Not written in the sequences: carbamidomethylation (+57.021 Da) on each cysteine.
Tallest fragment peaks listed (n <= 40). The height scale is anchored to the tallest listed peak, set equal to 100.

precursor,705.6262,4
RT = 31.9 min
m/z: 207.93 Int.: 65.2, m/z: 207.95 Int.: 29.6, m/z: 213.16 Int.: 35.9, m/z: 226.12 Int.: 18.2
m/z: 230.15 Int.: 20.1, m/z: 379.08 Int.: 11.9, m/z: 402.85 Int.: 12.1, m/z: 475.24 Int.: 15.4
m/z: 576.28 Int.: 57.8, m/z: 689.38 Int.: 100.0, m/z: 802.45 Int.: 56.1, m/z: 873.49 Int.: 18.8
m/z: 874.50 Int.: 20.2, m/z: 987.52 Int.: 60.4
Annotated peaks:
- 475.24: y3
- 576.28: y4
- 689.38: y5
- 802.45: y6
- 873.49: y7
- 987.52: y8
- 213.16: b2
- 230.15: internal TK
- 874.50: y7 13C
Putative peptide: VLDKFHFTKDSVADTKNAILTYHR (very likely, 90%)
Elemental formula: C128H199N35O37
Calculated monoisotopic mass: 2818.4766 Da
Precursor mass error: -0.3 ppm
Matched intensity: 74%
Bonds covered: 7 of 23
Observed mass: 2818.476 Da
Order not shown by the fragments: V1-L2, D3-K16, Y22-R24

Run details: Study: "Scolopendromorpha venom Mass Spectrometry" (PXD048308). Sample conditions: organism: Hemiscolopendra marginata; material: whole venom; extract: tryptic digest with spiked E. coli protein standards. enzyme=trypsin. The measurements were made on Q Exactive HF.